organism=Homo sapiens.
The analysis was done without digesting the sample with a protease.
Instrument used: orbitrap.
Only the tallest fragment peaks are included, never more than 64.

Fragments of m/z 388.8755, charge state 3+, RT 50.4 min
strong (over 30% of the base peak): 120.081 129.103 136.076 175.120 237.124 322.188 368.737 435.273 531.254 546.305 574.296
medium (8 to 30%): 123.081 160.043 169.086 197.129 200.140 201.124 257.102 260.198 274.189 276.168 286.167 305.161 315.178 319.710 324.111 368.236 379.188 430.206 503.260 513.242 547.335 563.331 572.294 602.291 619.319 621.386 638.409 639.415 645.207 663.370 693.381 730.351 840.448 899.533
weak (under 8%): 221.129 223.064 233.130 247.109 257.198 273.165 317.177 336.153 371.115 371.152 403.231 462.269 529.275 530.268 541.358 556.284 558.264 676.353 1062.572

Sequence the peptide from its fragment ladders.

From precursor m/z 388.8755 and charge 3+, the neutral mass comes to 1163.605 Da.

From the C-terminus, the y series, with water plus one proton (19.018) as its origin:
y1 175.120: +156.102 = R
y2 322.188: +147.068 = F
y3 435.273: +113.085 = L/I
y4 563.331: +128.058 = Q
From the end of the y ladder to the whole peptide (MH+): 601.28 = a gap, not read here

b ions read from the N-terminal end; the starting point is a proton (1.007):
b? 315.178: +314.171 = a mass that would fit K + W
b? 430.206: +115.028 = D
b? 531.254: +101.048 = T
b? 602.291: +71.037 = A
b? 730.351: +128.060 = Q
Going from the last b ion to the whole peptide (MH+ minus water): 416.25 = a gap, not read here

That gives <314.171>DTAQLFR; these steps do not settle the rest. Any L could be I.

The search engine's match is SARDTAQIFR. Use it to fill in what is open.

SAR weighs 314.170, for the gap of 314.171.
Calculated mass 1163.605 Da; observed 1163.605 Da.

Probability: 99%
Ions assigned:
* 175.120 = y1
* 322.188 = y2
* 435.273 = y3
* 563.331 = y4
* 315.178 = b3
* 430.206 = b4
* 531.254 = b5
* 602.291 = b6
* 730.351 = b7
* 305.161 = y2-NH3
* 546.305 = y4-NH3
* 513.242 = b5-H2O
* 503.260 = a5
* 574.296 = a6
* 120.081 = imm F